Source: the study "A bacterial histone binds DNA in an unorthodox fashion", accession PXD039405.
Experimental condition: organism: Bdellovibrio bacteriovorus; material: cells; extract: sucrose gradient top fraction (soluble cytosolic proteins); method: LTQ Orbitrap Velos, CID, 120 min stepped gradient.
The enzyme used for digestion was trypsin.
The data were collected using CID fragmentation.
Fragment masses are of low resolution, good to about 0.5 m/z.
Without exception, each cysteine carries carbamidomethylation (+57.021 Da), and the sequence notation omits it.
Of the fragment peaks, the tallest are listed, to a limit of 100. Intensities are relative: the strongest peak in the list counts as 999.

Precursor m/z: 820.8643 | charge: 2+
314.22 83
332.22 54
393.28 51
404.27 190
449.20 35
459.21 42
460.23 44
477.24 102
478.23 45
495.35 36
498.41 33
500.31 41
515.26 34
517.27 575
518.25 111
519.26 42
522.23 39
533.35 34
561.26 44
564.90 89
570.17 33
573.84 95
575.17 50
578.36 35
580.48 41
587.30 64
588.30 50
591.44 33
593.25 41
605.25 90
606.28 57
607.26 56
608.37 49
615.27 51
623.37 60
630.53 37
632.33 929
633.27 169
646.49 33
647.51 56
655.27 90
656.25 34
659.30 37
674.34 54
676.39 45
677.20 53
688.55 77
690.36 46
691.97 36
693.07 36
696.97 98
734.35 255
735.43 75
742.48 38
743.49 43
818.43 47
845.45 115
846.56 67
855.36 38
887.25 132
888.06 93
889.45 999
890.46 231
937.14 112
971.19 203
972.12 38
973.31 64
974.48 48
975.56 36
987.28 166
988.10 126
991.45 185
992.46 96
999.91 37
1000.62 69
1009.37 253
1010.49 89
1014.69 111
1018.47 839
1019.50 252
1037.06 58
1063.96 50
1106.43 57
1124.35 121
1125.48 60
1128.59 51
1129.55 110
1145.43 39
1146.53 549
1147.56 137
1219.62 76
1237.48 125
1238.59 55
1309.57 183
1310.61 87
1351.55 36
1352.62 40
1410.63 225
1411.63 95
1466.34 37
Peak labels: 404.27 (y3 +NDR) | 517.27 (y4 +L) | 632.33 (y5 +D) | 818.43 (y6 +W) | 889.45 (y7 +A) | 1018.47 (y8 +E) | 1146.53 (y9 +Q) | 573.84 (y9++) | 1309.57 (y10 +Y) | 655.27 (y10++) | 1410.63 (y11 +T) | 332.22 (b3 +TET) | 495.35 (b4 +Y) | 623.37 (b5 +Q) | 1009.37 (b8 +EAW) | 1124.35 (b9 +D) | 1237.48 (b10 +L) | 1351.55 (b11 +N) | 500.31 (y4-NH3) | 615.27 (y5-NH3) | 1128.59 (y9-H2O) | 1129.55 (y9-NH3) | 564.90 (y9-H2O++) | 696.97 (y11-H2O++) | 314.22 (b3-H2O) | 477.24 (b4-H2O) | 605.25 (b5-H2O) | 734.35 (b6-H2O) | 991.45 (b8-H2O) | 1106.43 (b9-H2O) | 1219.62 (b10-H2O) | 478.23 (b4-H2O 13C) | 518.25 (y4 13C) | 633.27 (y5 13C) | 890.46 (y7 13C) | 992.46 (b8-H2O 13C) | 1010.49 (b8 13C) | 1019.50 (y8 13C) | 1125.48 (b9 13C) | 1147.56 (y9 13C) | 1238.59 (b10 13C) | 1310.61 (y10 13C) | 1411.63 (y11 13C)
Assignment: TETYQEAWDLNDR
Confidence: 99%
Molecular formula: C70H101N19O27 | Calculated monoisotopic mass: 1639.7114 Da | Mass error: +1.6 ppm | Intensity explained: 71% | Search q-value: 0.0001 | Protein's organism: Bdellovibrio bacteriovorus | Order not shown by the fragments: T1-E2, D12-R13